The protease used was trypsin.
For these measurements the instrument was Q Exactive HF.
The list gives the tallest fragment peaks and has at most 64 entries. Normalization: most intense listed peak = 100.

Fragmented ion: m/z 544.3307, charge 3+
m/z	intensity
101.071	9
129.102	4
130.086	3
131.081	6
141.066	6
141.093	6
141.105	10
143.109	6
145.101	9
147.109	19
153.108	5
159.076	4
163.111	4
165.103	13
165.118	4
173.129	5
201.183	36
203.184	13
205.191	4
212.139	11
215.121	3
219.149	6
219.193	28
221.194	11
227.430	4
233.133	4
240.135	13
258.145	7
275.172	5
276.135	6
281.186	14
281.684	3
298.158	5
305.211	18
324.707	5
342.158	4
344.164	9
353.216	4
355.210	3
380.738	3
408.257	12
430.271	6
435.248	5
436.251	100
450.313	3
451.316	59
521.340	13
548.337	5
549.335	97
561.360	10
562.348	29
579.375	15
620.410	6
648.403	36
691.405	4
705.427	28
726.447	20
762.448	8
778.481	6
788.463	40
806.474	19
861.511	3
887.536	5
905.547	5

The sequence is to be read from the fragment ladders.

The precursor has m/z 544.3307 and charge 3+, which gives a neutral mass of 1629.970 Da.

y-ion ladder, read starting at the C-terminus, from H2O plus a proton (19.018):
y1 451.316: +432.298 = K(+304.21)
y2 579.375: +128.059 = Q
y3 726.447: +147.072 = F
Last y ion to MH+: 904.53 = a stretch that the mass alone does not identify

The b series is read from the N-terminus and starts from a proton (1.007):
b1 436.251: +435.244 = M with the terminal +304.21
b2 549.335: +113.084 = L/I
b3 648.403: +99.068 = V
b4 705.427: +57.024 = G
b5 806.474: +101.047 = T
b6 905.547: +99.073 = V
MH+ - H2O - last b ion: 707.42 = a stretch that the mass alone does not identify

The matched peptide reads [+304.2054]-MLVGTVFQK[+304.2054] and has a calculated mass of 1629.974 Da. The mass differences alone cannot distinguish L from I.

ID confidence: 99%
Annotation:
m/z 451.316: y1+
m/z 579.375: y2+
m/z 726.447: y3+
m/z 436.251: b1+
m/z 549.335: b2+
m/z 648.403: b3+
m/z 705.427: b4+
m/z 806.474: b5+
m/z 905.547: b6+
m/z 562.348: y2-NH3+
m/z 355.210: y3-NH3++
m/z 788.463: b5-H2O+
m/z 887.536: b6-H2O+
m/z 408.257: a1+
m/z 521.340: a2+
m/z 620.410: a3+
m/z 778.481: a5+
m/z 131.081: internal-GT-CO
m/z 141.066: internal-GT-H2O
m/z 159.076: internal-GT
m/z 240.135: internal-VGT-H2O
m/z 258.145: internal-VGT
m/z 276.135: internal-FQ
m/z 101.071: imm. Q
m/z 305.211: cleaved tag